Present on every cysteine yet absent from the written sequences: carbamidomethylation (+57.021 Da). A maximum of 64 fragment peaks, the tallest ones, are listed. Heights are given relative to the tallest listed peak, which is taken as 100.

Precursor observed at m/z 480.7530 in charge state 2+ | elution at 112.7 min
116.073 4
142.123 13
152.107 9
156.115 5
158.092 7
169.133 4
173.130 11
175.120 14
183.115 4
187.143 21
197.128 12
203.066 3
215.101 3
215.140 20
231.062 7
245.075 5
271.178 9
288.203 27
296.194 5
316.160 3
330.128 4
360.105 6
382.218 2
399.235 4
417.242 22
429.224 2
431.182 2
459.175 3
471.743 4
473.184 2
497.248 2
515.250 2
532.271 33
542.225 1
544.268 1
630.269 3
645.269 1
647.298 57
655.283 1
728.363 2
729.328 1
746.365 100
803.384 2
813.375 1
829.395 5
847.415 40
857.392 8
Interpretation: LTVDDELR [confident]
PTMs: none
Calculated monoisotopic mass: 959.4924 Da
Precursor error: -1.0 ppm
Share of listed intensity explained: 85%
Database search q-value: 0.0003
Precursor neutral mass: 959.491 Da
Order not shown by the fragments: none
Assigned peaks:
116.073 4 ?
142.123 13 ?
152.107 9 ?
156.115 5 ?
158.092 7 y_1-NH3
169.133 4 ?
173.130 11 ?
175.120 14 y_1
183.115 4 ?
187.143 21 a_2
197.128 12 b_2-H2O
203.066 3 int DD-CO
215.101 3 int VD
215.140 20 b_2
231.062 7 int DD
245.075 5 int DE
271.178 9 y_2-NH3
288.203 27 y_2
296.194 5 b_3-H2O
316.160 3 ?
330.128 4 int VDD
360.105 6 int DDE
382.218 2 ?
399.235 4 y_3-H2O
417.242 22 y_3
429.224 2 ?
431.182 2 ?
459.175 3 int VDDE
471.743 4 precursor-H2O++
473.184 2 int DDEL
497.248 2 ?
515.250 2 y_4-NH3
532.271 33 y_4
542.225 1 ?
544.268 1 b_5
630.269 3 y_5-NH3
645.269 1 ?
647.298 57 y_5
655.283 1 b_6-H2O
728.363 2 y_6-H2O
729.328 1 y_6-NH3
746.365 100 y_6
803.384 2 ?
813.375 1 ?
829.395 5 y_7-H2O
847.415 40 y_7
857.392 8 ?

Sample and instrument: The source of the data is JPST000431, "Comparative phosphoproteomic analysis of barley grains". Recorded for this sample: organism: Hordeum vulgare; material: seed embryo; extract: phosphopeptide enrichment (HAMMOC). Digestion enzyme: trypsin. MS/MS acquired on TripleTOF 5600.